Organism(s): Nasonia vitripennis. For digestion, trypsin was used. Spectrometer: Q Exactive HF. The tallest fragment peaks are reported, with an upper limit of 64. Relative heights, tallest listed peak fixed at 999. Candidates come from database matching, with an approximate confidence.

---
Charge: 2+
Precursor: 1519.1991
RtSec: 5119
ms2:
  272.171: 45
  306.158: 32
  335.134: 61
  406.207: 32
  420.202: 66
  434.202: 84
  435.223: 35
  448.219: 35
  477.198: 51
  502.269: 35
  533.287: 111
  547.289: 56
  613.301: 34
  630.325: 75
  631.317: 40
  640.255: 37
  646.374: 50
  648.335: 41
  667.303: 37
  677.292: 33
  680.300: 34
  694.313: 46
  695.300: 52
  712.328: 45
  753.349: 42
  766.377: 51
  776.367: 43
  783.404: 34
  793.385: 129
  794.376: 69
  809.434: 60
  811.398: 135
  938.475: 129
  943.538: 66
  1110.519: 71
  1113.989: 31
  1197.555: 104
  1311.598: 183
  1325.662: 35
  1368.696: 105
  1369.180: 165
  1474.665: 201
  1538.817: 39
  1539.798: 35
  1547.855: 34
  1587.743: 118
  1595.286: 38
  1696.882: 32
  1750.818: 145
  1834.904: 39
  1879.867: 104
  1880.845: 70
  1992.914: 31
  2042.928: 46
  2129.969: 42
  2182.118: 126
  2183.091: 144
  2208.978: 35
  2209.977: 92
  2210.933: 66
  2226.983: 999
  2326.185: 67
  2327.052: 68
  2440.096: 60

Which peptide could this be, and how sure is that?
YTIGYNVPSYEYLYNSGDEYILNMR
Chance of being right: 0.99

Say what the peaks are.
306.158 = y2, 420.202 = y3, 533.287 = y4, 646.374 = y5, 809.434 = y6, 938.475 = y7, 1110.519 = y9, 1197.555 = y10, 1311.598 = y11, 1474.665 = y12, 1587.743 = y13, 794.376 = y13^2+, 1750.818 = y14, 1879.867 = y15, 2042.928 = y16, 2129.969 = y17, 2226.983 = y18, 1113.989 = y18^2+, 2440.096 = y20, 435.223 = b4, 712.328 = b6, 811.398 = b7, 2208.978 = y18-H2O, 2209.977 = y18-NH3, 694.313 = b6-H2O, 695.300 = b6-NH3, 793.385 = b7-H2O, 2210.933 = b19-H2O, 783.404 = a7, 335.134 = GYN internal, 434.202 = GYNV internal, 448.219 = IGYN internal, 477.198 = PSYE internal, 753.349 = PSYEYL internal

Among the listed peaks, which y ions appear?
y2, y3, y4, y5, y6, y7, y9, y10, y11, y12, y13, y14, y15, y16, y17, y18 and y20.

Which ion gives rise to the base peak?
Ion y18 is the peak at m/z 2226.983: the last 18 residues (PSYEYLYNSGDEYILNMR), charge 1+.

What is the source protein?
Dolichyl-diphosphooligosaccharide--protein glycosyltransferase subunit 1 (100116460, A0A7M7J4Z7), residues 325 to 349.